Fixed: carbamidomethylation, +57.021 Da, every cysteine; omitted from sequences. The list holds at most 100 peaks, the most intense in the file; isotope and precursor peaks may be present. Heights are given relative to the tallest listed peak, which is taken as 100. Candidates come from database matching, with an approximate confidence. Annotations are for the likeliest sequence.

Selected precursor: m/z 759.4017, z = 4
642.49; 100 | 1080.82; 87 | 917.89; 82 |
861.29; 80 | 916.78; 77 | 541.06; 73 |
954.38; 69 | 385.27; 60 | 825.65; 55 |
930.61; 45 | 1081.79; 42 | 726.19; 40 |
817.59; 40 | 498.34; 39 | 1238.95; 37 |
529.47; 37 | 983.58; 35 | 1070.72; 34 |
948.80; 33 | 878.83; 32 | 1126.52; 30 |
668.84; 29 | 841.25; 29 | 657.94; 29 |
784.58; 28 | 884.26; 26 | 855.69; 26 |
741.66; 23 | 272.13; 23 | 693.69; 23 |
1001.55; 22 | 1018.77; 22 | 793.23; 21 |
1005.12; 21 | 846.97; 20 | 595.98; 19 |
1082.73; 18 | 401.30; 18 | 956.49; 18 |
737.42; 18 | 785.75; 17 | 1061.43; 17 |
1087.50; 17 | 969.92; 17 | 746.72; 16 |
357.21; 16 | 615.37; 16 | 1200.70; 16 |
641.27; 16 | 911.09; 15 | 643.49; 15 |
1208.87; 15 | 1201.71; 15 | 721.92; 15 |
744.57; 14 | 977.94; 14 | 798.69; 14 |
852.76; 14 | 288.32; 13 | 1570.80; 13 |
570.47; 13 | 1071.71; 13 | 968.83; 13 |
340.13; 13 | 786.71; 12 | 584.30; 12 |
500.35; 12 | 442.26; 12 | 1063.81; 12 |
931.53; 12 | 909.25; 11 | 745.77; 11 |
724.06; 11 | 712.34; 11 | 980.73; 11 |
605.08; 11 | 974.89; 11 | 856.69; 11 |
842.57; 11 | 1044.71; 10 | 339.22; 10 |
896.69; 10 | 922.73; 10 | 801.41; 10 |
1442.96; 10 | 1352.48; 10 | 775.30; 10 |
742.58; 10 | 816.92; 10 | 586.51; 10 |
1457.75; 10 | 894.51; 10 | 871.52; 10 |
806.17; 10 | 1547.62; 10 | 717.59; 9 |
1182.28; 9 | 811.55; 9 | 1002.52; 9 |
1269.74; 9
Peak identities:
642.49	y5+
1080.82	y9+
917.89	y16++
861.29	y15++
541.06	y9++
385.27	b3+
825.65	y14++
1081.79	y9+ M+1
726.19	y12++
498.34	b4+
529.47	y4+
983.58	y8+
1070.72	b10+
1126.52	y20++
784.58	b7+
855.69	y7+
741.66	y6+
272.13	b2+
693.69	b13++
1018.77	y18++
793.23	b15++
401.30	y3+
785.75	b7+ M+1
643.49	y5+ M+1
1208.87	y10+
288.32	y2+
1071.71	b10+ M+1
605.08	y10++
856.69	y7+ M+1
742.58	y6+ M+1
871.52	b8+
Rank 1: (carb)-NNILSQASQAMLAQANQQPQNVLQLLR
Certainty: probable
Next best: n/a
Share of listed intensity explained: 48%
Bonds covered: 20 of 26
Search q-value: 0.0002
Protein: Flagellin (hag, P02968)
Neutral mass: 3033.578 Da
Order taken from the database: N1-N2, S5-A7, Q14-A15, N16-Q17, L26-R27

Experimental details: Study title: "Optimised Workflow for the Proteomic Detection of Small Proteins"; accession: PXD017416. The material is from Bacillus subtilis subsp. subtilis str. 168. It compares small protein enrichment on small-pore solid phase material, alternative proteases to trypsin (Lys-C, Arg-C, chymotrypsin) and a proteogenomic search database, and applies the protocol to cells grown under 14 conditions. Experimental condition: strain: 168 trp+; material: cells; extract: Lys-C digest; method: LTQ Orbitrap Elite, CID. The protease used was trypsin. Fragmentation was done with CID. Low-resolution MS/MS; allow 0.5 m/z on fragment masses.